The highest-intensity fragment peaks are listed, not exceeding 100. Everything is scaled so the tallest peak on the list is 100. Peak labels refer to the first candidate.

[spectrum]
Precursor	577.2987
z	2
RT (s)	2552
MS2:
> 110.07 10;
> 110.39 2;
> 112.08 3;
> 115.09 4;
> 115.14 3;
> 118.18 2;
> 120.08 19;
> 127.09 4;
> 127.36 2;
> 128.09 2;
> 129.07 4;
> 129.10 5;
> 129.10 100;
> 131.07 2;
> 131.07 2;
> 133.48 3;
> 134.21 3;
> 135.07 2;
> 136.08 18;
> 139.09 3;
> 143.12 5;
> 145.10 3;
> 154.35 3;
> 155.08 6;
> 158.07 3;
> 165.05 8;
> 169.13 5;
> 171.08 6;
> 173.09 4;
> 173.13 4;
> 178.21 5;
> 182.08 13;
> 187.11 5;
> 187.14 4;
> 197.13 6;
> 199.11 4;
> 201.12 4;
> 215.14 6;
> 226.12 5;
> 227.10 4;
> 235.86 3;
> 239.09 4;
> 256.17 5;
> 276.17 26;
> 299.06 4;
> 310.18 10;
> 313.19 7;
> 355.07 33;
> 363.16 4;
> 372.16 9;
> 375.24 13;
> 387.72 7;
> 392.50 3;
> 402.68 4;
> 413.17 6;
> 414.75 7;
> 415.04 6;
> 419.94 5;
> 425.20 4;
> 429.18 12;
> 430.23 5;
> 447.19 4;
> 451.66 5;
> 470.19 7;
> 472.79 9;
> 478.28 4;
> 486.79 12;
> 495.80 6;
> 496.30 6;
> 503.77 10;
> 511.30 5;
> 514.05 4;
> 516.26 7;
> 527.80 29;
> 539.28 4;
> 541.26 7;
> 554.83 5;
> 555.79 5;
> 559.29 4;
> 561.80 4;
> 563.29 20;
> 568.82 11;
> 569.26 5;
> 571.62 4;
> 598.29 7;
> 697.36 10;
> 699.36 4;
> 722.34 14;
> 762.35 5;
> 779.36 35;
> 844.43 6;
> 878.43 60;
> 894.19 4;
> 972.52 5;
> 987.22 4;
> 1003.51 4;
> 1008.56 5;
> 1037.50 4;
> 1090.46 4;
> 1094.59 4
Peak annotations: y1 +Y at 182.08, y2 +K at 310.18, y3 +D at 425.20, y6 +PEA at 722.34, y7 +G at 779.36, y8 +V at 878.43, y9(2+) +K at 503.77, b2 +FK at 276.17, b3 +V at 375.24, b8 at 844.43, b9 +K at 972.52, b5-18 at 511.30, int. PEAD at 413.17, int. PEADK at 541.26, Imm-F at 120.08, Imm-Y at 136.08
Leading candidate: FKVGPEADKY (high, 99%)
Modified residues: none
Chemical formula: C54H80N12O16
Calculated monoisotopic mass: 1152.5815 Da
Error: +1.1 ppm
Bond coverage: 7 of 9
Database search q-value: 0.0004

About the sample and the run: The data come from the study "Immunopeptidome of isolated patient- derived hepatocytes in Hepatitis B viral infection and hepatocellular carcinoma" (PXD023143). Species sampled: Homo sapiens. A protease was not used on the sample before the peptides were measured. The spectra come from Orbitrap Fusion Lumos, and fragmentation was by HCD.